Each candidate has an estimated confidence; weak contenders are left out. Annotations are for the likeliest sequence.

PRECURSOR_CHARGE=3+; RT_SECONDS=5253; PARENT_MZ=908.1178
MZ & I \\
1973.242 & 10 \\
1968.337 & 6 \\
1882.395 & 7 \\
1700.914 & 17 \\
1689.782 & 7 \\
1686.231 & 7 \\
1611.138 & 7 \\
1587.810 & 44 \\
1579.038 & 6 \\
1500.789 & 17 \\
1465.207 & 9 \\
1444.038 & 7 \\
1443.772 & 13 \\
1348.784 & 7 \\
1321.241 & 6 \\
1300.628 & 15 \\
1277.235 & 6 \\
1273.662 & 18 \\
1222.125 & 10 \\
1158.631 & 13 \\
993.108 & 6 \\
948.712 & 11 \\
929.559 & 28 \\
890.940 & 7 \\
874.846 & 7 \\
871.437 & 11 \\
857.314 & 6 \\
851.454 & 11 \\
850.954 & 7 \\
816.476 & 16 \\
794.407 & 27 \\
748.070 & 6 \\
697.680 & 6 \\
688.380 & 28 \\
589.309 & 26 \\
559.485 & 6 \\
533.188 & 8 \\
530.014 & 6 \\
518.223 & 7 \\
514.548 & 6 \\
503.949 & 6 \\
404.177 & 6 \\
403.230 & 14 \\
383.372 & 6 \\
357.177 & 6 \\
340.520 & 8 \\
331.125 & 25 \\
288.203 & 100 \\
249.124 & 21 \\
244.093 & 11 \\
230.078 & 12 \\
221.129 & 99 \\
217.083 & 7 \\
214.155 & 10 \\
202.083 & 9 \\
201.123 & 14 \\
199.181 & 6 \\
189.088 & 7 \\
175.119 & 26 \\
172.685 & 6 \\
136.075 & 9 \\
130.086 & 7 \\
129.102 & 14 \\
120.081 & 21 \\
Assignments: {"175.119": "y1", "288.203": "y2", "403.230": "y3", "589.309": "y4", "688.380": "y5", "816.476": "y6", "929.559": "y7", "1158.631": "y9", "1273.662": "y10", "1443.772": "y12", "1500.789": "y13", "1587.810": "y14", "794.407": "y14++", "1700.914": "y15", "850.954": "y15++", "249.124": "b2", "221.129": "a2", "189.088": "int. TS", "201.123": "int. IS", "202.083": "int. SGG", "217.083": "int. DT", "230.078": "int. ND", "244.093": "int. DQ", "331.125": "int. NDT", "357.177": "int. DQI", "120.081": "imm F", "851.454": "y15++ 13C"}
Leading candidate: TFNDTSDQIISGGIDNDIKVWDLR
Est. probability: 0.99
Mods: none
Calculated mass: 2721.3246 Da
Intensity explained: 69%
Cleavages seen: 14 of 23
Organism: Homo sapiens
Residues whose order the peaks leave open: T1-F2, N3-I9, G13-I14, N16-D17

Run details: Biological source: Homo sapiens. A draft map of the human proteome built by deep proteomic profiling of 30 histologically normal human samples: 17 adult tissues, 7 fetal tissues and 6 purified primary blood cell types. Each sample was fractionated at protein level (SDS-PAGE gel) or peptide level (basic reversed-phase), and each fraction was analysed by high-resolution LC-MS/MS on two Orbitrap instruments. Recorded for this sample: clinical group: histologically normal; time: fetal; material: liver; extract: basic reversed-phase peptide fractionation; method: basic reversed-phase fractionation, LTQ Orbitrap Elite; fraction: 24. These are HCD spectra.